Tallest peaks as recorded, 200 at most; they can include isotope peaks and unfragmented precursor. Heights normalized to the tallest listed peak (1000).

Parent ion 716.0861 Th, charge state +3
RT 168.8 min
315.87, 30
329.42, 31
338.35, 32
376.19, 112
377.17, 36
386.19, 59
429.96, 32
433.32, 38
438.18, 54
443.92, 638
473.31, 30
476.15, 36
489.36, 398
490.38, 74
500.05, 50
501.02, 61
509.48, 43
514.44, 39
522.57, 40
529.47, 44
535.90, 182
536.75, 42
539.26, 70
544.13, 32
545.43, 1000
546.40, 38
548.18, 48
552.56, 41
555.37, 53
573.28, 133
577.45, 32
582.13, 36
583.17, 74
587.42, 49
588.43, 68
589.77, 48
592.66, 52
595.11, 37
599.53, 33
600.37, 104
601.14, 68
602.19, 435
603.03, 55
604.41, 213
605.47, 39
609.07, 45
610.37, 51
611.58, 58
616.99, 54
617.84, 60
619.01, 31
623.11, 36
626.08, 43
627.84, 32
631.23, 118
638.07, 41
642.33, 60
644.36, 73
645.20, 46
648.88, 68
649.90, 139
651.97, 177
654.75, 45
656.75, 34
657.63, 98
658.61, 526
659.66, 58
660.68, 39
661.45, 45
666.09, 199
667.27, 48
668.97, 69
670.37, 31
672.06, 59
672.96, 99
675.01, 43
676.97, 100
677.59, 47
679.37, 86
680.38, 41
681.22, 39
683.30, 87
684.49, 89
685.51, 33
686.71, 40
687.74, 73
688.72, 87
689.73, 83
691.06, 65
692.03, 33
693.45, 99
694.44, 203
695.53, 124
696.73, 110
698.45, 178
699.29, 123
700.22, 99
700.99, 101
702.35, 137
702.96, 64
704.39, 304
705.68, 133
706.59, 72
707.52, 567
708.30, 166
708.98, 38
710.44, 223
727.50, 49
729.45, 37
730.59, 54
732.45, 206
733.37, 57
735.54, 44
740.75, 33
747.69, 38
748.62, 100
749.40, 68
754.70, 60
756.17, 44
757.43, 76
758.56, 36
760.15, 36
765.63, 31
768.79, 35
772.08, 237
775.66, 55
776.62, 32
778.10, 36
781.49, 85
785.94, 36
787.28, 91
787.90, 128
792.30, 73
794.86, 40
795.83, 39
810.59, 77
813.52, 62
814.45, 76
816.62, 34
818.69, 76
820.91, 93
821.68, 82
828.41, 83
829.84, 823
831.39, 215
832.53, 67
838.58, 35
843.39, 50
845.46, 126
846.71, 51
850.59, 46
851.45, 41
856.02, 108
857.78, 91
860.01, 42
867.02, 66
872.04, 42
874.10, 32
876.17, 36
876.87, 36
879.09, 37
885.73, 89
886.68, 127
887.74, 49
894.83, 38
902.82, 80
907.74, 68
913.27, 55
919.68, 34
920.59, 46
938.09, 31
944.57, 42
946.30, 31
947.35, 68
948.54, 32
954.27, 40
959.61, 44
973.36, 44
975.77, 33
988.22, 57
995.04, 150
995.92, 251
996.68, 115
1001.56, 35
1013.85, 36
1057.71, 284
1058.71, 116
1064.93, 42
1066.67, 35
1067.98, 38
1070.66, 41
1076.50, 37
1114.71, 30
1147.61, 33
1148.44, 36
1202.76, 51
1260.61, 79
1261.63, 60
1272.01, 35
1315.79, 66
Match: (+229.16)-STTRAEVDLIVQDLK(+229.16), 0.99
Modifications: a TMT 6/10/11-plex tag on the N-terminus and a TMT 6/10/11-plex tag on K15
Monoisotopic mass: 2145.2411 Da
Mass error: -2.1 ppm
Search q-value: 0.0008
Protein's organism: Rattus norvegicus
Explained peaks: 545.43: b8++, 829.84: b13++, 658.61: b10++, 602.19: b9++, 489.36: y2+, 1057.71: y7+, 772.08: b12++, 831.39: y5+, 604.41: y3+, 732.45: y4+, 1058.71: y7+ isotope, 376.19: y1+, 700.99: y10++, 490.38: y2+ isotope, 832.53: y5+ isotope, 1315.79: b10+, 733.37: y4+ isotope, 1202.76: b9+, 944.57: y6+, 605.47: y3+ isotope, 377.17: y1+ isotope

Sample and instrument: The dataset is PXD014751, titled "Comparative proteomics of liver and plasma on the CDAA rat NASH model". Organism: Rattus norvegicus. Recorded for this sample: strain: Han Wistar (RjHan:WI); time: 12 weeks on diet; diet: CDAA and CSAA animals mixed in one TMT plex. Proteolysis was carried out with trypsin. Fragment spectra were generated by CID and measured on Orbitrap Fusion Lumos. Fragment m/z values are accurate only to about 0.5.